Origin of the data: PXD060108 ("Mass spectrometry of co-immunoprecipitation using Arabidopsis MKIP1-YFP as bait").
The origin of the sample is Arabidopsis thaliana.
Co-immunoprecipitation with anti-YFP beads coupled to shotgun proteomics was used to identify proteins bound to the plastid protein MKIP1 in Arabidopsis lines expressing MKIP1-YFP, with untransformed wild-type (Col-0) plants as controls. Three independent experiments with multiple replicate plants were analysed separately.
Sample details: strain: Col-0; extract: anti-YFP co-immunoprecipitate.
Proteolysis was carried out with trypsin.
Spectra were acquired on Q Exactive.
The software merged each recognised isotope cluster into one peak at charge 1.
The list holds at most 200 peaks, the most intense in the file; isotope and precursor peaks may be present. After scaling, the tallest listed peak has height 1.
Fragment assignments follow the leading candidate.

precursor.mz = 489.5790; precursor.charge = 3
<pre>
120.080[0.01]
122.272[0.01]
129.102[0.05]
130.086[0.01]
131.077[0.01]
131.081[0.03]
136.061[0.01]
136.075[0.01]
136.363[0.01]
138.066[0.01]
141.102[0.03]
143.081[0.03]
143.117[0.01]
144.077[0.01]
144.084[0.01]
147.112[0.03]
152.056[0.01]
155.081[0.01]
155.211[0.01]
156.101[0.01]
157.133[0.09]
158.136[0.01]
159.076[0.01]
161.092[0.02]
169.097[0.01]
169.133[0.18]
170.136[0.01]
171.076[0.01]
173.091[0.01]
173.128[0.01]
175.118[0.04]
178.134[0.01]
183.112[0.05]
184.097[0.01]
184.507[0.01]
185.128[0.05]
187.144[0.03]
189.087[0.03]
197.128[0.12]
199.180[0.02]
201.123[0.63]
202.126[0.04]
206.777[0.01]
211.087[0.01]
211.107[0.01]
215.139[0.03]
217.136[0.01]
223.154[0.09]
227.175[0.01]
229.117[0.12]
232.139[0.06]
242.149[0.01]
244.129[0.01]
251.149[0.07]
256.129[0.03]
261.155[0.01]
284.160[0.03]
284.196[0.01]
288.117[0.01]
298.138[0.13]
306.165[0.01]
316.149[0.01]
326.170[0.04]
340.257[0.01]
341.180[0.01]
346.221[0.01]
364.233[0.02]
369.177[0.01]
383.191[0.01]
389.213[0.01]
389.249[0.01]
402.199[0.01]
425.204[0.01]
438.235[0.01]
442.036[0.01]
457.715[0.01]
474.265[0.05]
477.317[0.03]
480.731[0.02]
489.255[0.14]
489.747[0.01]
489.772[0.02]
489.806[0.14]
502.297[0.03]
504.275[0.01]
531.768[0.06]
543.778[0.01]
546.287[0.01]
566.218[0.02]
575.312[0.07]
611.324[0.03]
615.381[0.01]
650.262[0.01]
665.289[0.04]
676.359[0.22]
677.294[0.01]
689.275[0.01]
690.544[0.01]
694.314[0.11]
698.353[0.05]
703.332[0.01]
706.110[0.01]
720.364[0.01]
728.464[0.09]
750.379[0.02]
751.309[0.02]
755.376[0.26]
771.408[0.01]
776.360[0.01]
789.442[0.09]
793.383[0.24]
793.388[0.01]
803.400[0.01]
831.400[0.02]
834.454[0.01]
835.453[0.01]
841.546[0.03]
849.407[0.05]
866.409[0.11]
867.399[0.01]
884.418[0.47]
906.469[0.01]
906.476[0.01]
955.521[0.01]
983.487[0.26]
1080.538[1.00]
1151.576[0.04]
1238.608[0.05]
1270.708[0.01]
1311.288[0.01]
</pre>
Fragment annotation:
y10: 1080.538
a2: 201.123
y8: 884.418
y9: 983.487
y7: 755.376
PV-CO internal: 169.133
b3-H2O: 298.138
b2: 229.117
PV internal: 197.128
y8-H2O: 866.409
HL-CO internal: 223.154
HL internal: 251.149
y2: 232.139
y10-H2O^2: 531.768
y12: 1238.608
y4: 474.265
y6: 698.353
y11: 1151.576
a2 isotope: 202.126
PVE internal: 326.170
y1: 175.118
SA-CO internal: 131.081
y5: 611.324
SAP internal: 256.129
AP-CO internal: 141.102
b3: 316.149
b2-H2O: 211.107
b4-H2O: 369.177
SA internal: 159.076
y8-NH3: 867.399
AP internal: 169.097
PV-CO internal isotope: 170.136
y5^2: 306.165
PVEG internal: 383.191
Shortlist:
1. DLSAPVEGSHLEGR (99%)
Modifications: none; Formula: C61H99N19O23; Monoisotopic mass: 1465.7161 Da; Precursor mass error: -0.6 ppm; Intensity explained: 64%